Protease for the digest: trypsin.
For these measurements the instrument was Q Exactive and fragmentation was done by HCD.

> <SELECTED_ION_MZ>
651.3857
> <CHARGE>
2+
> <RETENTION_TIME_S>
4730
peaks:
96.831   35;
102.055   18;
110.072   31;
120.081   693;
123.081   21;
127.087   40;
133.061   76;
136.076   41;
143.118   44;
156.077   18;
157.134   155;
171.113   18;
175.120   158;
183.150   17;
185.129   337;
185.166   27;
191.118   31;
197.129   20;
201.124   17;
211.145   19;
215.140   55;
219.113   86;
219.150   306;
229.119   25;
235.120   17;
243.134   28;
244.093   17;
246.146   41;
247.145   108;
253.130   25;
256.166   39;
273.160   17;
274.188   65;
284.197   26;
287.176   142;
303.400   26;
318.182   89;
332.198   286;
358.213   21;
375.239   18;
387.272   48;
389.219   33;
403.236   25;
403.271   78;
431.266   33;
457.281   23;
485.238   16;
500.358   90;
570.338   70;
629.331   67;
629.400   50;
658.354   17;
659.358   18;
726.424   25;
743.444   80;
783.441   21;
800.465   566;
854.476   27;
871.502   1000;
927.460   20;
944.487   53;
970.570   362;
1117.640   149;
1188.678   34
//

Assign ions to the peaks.
175.120 is y(1) +R; 274.188 is y(2) +V; 387.272 is y(3) +I; 500.358 is y(4) +L; 629.400 is y(5) +E; 743.444 is y(6) +N; 800.465 is y(7) +G; 871.502 is y(8) +A; 970.570 is y(9) +V; 1117.640 is y(10) +F; 1188.678 is y(11) +A; 185.129 is b(2) +LA; 332.198 is b(3) +F; 431.266 is b(4) +V; 726.424 is y(6)-17; 783.441 is y(7)-17; 854.476 is y(8)-17; 157.134 is a(2); 403.271 is a(4); 143.118 is VA-28 internal; 171.113 is VA internal; 191.118 is AF-28 internal; 215.140 is EL-28 internal; 219.113 is AF internal; 219.150 is FV-28 internal; 243.134 is EL internal; 244.093 is NE internal; 247.145 is FV internal; 318.182 is AFV internal; 389.219 is AFVA internal; 102.055 is imm E; 120.081 is imm F

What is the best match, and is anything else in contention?
LAFVAGNELIVR
Confidence in the match: 0.99